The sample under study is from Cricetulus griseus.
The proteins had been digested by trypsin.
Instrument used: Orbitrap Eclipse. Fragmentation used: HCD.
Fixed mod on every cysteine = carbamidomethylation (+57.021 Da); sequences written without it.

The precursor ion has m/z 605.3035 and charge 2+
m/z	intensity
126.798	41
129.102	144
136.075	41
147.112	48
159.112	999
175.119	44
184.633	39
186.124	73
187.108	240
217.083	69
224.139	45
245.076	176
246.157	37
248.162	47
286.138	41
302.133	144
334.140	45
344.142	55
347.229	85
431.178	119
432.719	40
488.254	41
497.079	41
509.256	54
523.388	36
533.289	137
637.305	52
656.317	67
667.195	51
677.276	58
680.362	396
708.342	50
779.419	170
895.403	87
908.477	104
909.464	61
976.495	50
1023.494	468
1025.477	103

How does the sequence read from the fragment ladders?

Charge 2+ and m/z 605.3035 put the neutral mass of the precursor at 1208.592 Da.

The y ions, taken from the C-terminus, build up from water plus a proton (19.018):
y1 147.112: +128.094 = K
y2 248.162: +101.050 = T
y3 347.229: +99.067 = V
y? 533.289: +186.060 = a mass that would fit W, or A + D, or E + G
y? 680.362: +147.073 = F
y? 779.419: +99.057 = V
y? 908.477: +129.058 = E
y? 1023.494: +115.017 = D
What remains between the final y ion and the whole peptide (MH+)? 186.11 = a mass that would fit S + V

b fragments, read from the N-terminus, starting with one proton (1.007):
b2 187.108: +186.101 = a mass that would fit S + V
b3 302.133: +115.025 = D
b4 431.178: +129.045 = E

The steps fix [186.101]DEVF[186.060]VTK, where a mass stands for residues that they leave open.

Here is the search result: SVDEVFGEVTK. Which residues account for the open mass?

The gap of 186.101 is SV, calculated 186.100.
The gap of 186.060 is GE, calculated 186.064.
Total: 1208.592 Da calculated, 1208.592 Da from the precursor.

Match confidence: 0.99
Fragment matches: 129.102 y1-H2O, 147.112 y1, 159.112 a2, 187.108 b2, 217.083 int. DE-CO, 245.076 int. DE, 248.162 y2, 286.138 int. GEV, 302.133 b3, 334.140 int. FGE, 344.142 int. VDE, 347.229 y3, 431.178 b4, 533.289 y5, 680.362 y6, 779.419 y7, 908.477 y8, 1023.494 y9